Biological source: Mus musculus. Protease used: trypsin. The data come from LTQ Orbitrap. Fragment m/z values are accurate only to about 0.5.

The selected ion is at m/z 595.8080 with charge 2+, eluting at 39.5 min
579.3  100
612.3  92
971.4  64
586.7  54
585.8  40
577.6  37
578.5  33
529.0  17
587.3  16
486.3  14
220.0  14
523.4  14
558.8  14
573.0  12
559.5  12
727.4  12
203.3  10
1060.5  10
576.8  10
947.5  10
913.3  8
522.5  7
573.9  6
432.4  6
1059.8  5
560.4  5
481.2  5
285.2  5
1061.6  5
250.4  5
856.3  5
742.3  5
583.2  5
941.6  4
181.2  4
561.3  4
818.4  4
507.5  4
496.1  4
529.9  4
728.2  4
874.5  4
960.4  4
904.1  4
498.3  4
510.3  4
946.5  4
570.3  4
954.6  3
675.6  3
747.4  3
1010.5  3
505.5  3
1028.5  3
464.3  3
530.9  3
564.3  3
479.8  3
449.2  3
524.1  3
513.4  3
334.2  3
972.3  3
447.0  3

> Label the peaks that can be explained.
y1+ +R(+6.02) at 181.2, y4+ +NGP at 449.2, y5+ +Y at 612.3, y6+ +D at 727.4, y7+ +F at 874.5, y8+ +P at 971.4, y8++ at 486.3, b2+ +GR(+6.02) at 220.0, b4+ +PF at 464.3, b5+ +D at 579.3, b6+ +Y at 742.3, b8+ +NG at 913.3, b9+ +P at 1010.5, b2-NH3+ at 203.3, p-H2O++ at 586.7, y6+ 13C at 728.2, y8+ 13C at 972.3

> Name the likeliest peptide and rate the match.
GR(+6.02)PFDYNGPR(+6.02)
How sure: near certain